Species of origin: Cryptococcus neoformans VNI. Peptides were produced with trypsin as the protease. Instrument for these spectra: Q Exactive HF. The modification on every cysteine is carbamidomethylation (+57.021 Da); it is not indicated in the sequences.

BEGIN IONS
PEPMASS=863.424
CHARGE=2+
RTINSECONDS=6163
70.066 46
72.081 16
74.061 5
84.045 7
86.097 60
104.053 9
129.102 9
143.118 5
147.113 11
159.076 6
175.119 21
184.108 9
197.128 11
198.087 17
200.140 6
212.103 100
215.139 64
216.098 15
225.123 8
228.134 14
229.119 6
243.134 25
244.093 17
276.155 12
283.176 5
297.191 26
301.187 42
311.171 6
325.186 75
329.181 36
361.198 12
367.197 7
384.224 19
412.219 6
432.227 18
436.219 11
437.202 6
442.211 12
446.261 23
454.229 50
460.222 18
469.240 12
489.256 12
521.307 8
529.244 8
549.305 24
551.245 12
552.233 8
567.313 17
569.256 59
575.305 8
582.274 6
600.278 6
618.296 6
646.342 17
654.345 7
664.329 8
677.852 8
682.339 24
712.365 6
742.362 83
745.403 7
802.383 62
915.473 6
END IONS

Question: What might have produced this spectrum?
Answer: EIPNIEDLPSEQWR [0.99]

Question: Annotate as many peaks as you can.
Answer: 70.066 imm P, 84.045 imm E-H2O, 86.097 imm L/I, 175.119 y1, 184.108 internal PN-CO, 200.140 internal NI-CO, 212.103 internal PN, 215.139 a2, 225.123 b2-H2O, 228.134 internal NI, 229.119 internal DL, 243.134 b2, 325.186 internal IPN, 361.198 y2, 436.219 b4-H2O, 437.202 b4-NH3, 454.229 b4, 489.256 y3, 549.305 b5-H2O, 567.313 b5, 569.256 internal PNIED, 618.296 y4, 682.339 internal PNIEDL, 742.362 y12^2+, 802.383 y6, 915.473 y7

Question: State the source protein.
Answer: Glucose and ribitol dehydrogenase (CNAG_00984, J9VLN0), residues 153 to 166.

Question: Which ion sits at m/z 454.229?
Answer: m/z 454.229 is assigned as b4, that is, the first 4 residues (EIPN), charge 1+.

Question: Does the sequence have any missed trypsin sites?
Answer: No.